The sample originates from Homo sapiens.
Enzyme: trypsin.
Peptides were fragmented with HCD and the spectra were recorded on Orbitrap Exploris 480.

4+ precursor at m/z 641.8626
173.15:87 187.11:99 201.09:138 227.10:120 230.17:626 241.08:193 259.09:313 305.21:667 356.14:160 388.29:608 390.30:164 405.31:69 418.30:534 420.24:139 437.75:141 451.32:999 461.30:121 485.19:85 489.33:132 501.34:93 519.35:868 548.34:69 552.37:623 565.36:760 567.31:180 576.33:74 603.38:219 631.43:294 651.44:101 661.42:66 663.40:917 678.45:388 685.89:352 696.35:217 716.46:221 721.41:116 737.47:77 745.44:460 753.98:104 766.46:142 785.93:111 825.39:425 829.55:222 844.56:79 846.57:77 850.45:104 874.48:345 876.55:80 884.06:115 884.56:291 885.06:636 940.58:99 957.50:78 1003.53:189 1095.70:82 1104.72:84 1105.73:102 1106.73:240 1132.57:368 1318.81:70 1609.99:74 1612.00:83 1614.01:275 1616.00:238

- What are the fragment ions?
  - y1, 451.32
- y2, 552.37
- y3, 651.44
- y4, 766.46
- b1, 420.24
- b2, 567.31
- b3, 696.35
- b4, 825.39
- b6(2+), 685.89
- b7(2+), 721.41
- b8(2+), 785.93
- b9(2+), 850.45
- b11(2+), 957.50
- whole tag, 305.21

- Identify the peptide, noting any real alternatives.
  - (+304.21)-DFEELK(+304.21)AEEVDVTK(+304.21)	firm, 99%
Likely interfering peptide: (+304.21)-LTPEEEEILNK(+304.21) [z=3] - b2 519.35, y2 565.36, y3 678.45, b4 745.44, b5 874.48, b6 1003.53, b7 1132.57